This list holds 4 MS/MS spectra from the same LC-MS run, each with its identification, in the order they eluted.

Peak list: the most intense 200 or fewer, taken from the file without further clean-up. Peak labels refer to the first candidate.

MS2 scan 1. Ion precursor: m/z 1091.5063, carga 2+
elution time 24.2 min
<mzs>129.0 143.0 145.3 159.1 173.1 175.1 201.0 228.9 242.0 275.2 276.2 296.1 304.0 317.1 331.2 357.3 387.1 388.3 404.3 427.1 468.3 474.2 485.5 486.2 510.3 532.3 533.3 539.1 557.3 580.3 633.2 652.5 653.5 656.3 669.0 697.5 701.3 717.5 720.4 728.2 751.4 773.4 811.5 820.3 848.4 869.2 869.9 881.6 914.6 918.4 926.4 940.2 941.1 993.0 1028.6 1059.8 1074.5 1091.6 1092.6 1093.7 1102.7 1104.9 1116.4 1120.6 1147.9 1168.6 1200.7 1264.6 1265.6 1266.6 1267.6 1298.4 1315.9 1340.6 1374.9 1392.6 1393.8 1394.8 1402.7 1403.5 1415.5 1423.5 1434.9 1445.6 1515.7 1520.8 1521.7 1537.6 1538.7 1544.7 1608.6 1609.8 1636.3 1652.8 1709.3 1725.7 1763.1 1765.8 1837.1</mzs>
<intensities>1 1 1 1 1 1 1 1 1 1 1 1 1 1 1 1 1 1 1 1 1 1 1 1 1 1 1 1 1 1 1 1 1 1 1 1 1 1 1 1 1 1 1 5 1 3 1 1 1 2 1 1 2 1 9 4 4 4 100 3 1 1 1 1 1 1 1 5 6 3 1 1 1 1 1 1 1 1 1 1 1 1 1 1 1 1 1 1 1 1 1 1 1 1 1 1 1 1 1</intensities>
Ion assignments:
  175.1 y1+
  276.2 y2+
  404.3 y3+
  532.3 y4+
  1264.6 y12+
  1392.6 y13+
  159.1 b2+
  474.2 b5+
  918.4 b9+
  1102.7 b11+
  387.1 y3-NH3+
  701.3 y6-NH3+
  557.3 b6-H2O+
  773.4 b8-NH3+
Candidates:
- ASSDLTSQQPSATCSSVQQTR, strong, 90%
Formula: C85H144N28O37S
Stretches of unproven order: A1-S2, S3-L5, T6-Q8, P10-S11, A12-V17

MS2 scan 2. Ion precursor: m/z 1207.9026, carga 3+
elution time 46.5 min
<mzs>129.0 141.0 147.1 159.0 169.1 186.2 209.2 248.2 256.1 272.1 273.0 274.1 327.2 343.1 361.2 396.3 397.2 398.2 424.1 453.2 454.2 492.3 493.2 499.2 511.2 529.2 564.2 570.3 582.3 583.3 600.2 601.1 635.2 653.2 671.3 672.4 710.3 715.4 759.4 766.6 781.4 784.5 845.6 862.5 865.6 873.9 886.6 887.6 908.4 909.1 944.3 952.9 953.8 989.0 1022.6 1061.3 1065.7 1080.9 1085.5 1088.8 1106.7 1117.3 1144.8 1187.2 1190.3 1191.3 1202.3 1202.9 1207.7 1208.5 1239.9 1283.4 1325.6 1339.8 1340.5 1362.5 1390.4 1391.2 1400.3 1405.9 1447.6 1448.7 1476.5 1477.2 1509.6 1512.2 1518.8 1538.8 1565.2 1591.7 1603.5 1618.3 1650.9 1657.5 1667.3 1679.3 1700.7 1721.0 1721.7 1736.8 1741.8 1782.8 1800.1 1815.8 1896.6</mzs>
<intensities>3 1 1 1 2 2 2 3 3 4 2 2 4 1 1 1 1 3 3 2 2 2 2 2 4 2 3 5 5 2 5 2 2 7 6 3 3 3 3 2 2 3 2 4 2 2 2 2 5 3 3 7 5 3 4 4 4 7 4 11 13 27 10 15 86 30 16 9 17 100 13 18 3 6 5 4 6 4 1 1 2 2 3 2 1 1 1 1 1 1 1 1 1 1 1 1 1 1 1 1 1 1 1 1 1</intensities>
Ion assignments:
  759.4 y7+
  862.5 y8+
  908.4 y16++
  1190.3 y22++
  1239.9 y23++
  1283.4 y24++
  1339.8 y25++
  1390.4 y26++
  1476.5 y28++
  1117.3 y33+++
  274.1 b3+
  529.2 b6+
  600.2 b7+
  671.3 b8+
  944.3 b11+
  1340.5 b15+
  129.0 y1-H2O+
  256.1 b3-H2O+
  424.1 b5-H2O+
  511.2 b6-H2O+
  582.3 b7-H2O+
  653.2 b8-H2O+
  710.3 b9-H2O+
  781.4 b18-H2O++
  583.3 b7-H2O+ isotope
  601.1 b7+ isotope
  672.4 b8+ isotope
Candidates:
- GDTPASAAGDTLSVPAPAVQHEDTIKTECPNTNEGK, strong, 90%
Formula: C150H241N43O59S
Stretches of unproven order: G1-T3, P4-S6, G9-D10, A16-Q20, H21-E28, P30-K36

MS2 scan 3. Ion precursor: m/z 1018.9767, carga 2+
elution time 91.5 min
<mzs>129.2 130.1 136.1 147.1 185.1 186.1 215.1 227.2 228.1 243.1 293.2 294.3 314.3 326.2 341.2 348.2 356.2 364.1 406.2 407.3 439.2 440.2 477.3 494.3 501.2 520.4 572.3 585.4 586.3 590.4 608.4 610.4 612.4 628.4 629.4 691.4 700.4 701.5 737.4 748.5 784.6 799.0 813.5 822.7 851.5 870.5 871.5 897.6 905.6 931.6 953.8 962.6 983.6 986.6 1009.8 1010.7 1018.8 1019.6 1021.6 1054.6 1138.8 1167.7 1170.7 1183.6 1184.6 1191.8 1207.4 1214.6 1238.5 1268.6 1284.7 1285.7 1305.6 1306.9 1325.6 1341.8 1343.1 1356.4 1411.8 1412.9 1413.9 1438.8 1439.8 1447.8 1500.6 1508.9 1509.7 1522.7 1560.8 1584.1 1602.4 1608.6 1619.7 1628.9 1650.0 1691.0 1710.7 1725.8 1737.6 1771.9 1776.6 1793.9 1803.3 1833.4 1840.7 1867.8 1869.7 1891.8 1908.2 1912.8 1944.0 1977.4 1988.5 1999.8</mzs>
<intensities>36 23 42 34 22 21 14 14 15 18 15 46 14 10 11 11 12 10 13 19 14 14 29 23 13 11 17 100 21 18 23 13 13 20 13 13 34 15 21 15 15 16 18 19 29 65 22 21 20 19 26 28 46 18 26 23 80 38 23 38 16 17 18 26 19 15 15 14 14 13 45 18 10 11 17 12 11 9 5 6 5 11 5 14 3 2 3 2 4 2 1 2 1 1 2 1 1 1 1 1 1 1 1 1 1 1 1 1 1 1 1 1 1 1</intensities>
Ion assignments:
  147.1 y1+
  870.5 y8+
  1509.7 y14+
  813.5 b6+
  1167.7 b10+
  1325.6 b12+
  129.2 y1-H2O+
  314.3 a3+
  1412.9 a13+
  983.6 y9+ or b8+
  1054.6 y10+ or b9+
  136.1 imm. Y
  871.5 y8+ isotope
Candidates:
- HFGWVWIGAIASDDDYGK, strong, 90%
Formula: C96H129N23O27
Stretches of unproven order: H1-W4, V5-W6, I7-I10, A11-S12, D13-G17

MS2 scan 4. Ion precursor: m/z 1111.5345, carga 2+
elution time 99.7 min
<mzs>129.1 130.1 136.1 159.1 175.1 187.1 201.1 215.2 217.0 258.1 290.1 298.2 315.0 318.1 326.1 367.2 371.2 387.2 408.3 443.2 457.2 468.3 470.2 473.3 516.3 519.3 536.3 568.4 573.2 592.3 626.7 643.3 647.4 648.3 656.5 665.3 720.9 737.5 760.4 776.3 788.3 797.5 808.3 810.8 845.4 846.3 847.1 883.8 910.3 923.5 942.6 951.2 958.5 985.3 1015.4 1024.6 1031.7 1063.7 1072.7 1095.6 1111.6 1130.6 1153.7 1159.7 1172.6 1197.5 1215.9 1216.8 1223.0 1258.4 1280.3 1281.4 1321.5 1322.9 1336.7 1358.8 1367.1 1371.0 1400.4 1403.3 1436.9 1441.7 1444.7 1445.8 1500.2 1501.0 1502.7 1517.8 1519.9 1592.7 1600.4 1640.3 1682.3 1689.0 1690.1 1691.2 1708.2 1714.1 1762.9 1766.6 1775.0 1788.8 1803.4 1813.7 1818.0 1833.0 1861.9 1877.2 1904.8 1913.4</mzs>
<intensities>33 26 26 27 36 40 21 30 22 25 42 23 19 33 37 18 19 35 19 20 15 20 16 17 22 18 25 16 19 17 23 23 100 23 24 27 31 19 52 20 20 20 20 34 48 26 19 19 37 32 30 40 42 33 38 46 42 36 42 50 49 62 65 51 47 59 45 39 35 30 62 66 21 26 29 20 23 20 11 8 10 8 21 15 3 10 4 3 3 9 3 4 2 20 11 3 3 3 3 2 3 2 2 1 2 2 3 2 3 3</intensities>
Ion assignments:
  175.1 y1+
  387.2 y3+
  647.4 y5+
  760.4 y6+
  923.5 y7+
  1024.6 y8+
  1153.7 y9+
  1444.7 y11+
  1689.0 y13+
  845.4 y13++
  1904.8 y15+
  318.1 b2+
  568.4 y9-H2O++
  516.3 b4-H2O+
  290.1 a2+
  136.1 imm. Y
  159.1 imm. W
  648.3 y5+ isotope
  1445.8 y11+ isotope
  1690.1 y13+ isotope
Candidates:
- MWSEPFYQETYLPYVIR, very strong, 99%
Formula: C107H148N22O28S
Stretches of unproven order: M1-W2, S3-E4, P5-F6, Y7-Q8, P13-Y14, V15-I16

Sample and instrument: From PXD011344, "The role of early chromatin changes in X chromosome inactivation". The origin of the sample is Mus musculus. Experimental condition: strain: TX1072 female embryonic stem cell line or derived clone; material: embryonic stem cell nuclear extract; extract: anti-FLAG immunoprecipitation, on-bead digest. The sample was digested using trypsin. Run on Orbitrap Fusion, fragmented with HCD. Low-resolution MS/MS; allow 0.5 m/z on fragment masses.